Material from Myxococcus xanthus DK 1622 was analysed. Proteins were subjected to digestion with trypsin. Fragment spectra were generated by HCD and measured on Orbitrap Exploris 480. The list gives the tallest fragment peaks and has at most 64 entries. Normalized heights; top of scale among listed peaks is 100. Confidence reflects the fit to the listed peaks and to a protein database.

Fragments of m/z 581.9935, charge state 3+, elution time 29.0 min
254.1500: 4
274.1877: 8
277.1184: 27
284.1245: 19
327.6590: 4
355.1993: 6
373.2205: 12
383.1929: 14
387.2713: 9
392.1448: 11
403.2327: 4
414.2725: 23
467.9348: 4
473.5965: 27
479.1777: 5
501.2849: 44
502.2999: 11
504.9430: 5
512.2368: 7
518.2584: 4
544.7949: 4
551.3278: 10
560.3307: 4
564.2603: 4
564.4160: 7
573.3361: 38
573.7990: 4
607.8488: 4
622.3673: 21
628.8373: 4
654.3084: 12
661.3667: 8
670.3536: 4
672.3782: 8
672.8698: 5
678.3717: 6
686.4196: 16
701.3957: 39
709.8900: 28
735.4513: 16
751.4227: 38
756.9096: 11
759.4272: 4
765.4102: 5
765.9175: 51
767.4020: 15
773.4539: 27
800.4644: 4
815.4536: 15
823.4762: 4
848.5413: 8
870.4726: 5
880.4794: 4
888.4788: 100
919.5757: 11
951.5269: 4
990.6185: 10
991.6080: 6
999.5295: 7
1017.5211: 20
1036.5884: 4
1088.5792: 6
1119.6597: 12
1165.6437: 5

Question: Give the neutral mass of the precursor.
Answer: 1742.959 Da. Working: subtract the proton mass 1.00728 from the m/z, then multiply by 3.

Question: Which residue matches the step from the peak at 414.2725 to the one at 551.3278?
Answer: Gap: 137.0553 | Match: histidine (H) | Residue mass: 137.0589

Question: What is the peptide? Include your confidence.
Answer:
1. IEPGEVEAALLAHPAVK	near certain

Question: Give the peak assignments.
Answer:
- 414.2725: y4
- 551.3278: y5
- 622.3673: y6
- 735.4513: y7
- 848.5413: y8
- 919.5757: y9
- 990.6185: y10
- 1119.6597: y11
- 560.3307: y11(2+)
- 751.4227: y15(2+)
- 501.2849: y15(3+)
Probably mixed in: FEDSLADLVR, 2+, precursor 582.80. Ions: y2 274.1877, b2 277.1184, y3 387.2713, b3 392.1448, b4 479.1777, y4 502.2999, y5 573.3361, y6 686.4196, y7 773.4539, y8 888.4788, y9 1017.5211